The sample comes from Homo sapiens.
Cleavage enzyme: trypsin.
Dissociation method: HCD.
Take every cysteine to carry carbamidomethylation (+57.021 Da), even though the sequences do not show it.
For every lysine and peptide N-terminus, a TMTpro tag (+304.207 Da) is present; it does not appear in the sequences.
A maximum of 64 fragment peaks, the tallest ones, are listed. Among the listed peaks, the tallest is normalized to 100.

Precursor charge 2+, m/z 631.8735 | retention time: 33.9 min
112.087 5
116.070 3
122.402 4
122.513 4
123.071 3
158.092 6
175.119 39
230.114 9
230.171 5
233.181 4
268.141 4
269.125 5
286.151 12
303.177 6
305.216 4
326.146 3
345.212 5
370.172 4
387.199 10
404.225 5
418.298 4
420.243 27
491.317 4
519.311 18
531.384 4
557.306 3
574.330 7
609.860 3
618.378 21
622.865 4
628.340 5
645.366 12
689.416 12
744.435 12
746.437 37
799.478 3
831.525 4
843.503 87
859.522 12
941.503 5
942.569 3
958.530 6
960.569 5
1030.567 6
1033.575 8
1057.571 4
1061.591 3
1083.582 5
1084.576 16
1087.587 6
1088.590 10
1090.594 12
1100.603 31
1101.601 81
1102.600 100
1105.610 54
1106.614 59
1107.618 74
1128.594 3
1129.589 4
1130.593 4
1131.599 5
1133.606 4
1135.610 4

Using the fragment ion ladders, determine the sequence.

The precursor m/z of 631.8735 at charge 2+ translates to a neutral mass of 1261.732 Da.

From the C-terminus, the y series, with water plus one proton (19.018) as its origin:
y1 175.119: +156.101 = R
y2 303.177: +128.058 = Q
y3 404.225: +101.048 = T
y5 574.330: +170.105 = a gap that may be A + V, or G + L/I (this step gives no order)
y6 645.366: +71.036 = A
y7 744.435: +99.069 = V
y8 843.503: +99.068 = V
Last y ion to MH+: 419.24 = D with the terminal +304.21

b series read N-terminus first; origin at a proton (1.007):
b1 420.243: +419.236 = D with the terminal +304.21
b2 519.311: +99.068 = V
b3 618.378: +99.067 = V
b4 689.416: +71.038 = A
b5 746.437: +57.021 = G
b6 859.522: +113.085 = L/I
b7 960.569: +101.047 = T
Last b ion to MH+ minus water: 284.16 = a gap that may be Q + R (this step gives no order)

So the match is DVVAGLTQR, and its mass works out to 1261.731 Da. Note that the steps do not separate L from I.

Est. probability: 0.99
Fragment ions: imm R-NH3 at 112.087 | y1-NH3 at 158.092 | y1 at 175.119 | y2-NH3 at 286.151 | y2 at 303.177 | whole tag at 305.216 | y3-NH3 at 387.199 | y3 at 404.225 | b1 at 420.243 | a2 at 491.317 | b2 at 519.311 | y5-NH3 at 557.306 | y5 at 574.330 | b3 at 618.378 | prec-H2O^2 at 622.865 | y6-NH3 at 628.340 | y6 at 645.366 | b4 at 689.416 | y7 at 744.435 | b5 at 746.437 | a6 at 831.525 | y8 at 843.503 | b6 at 859.522 | b7 at 960.569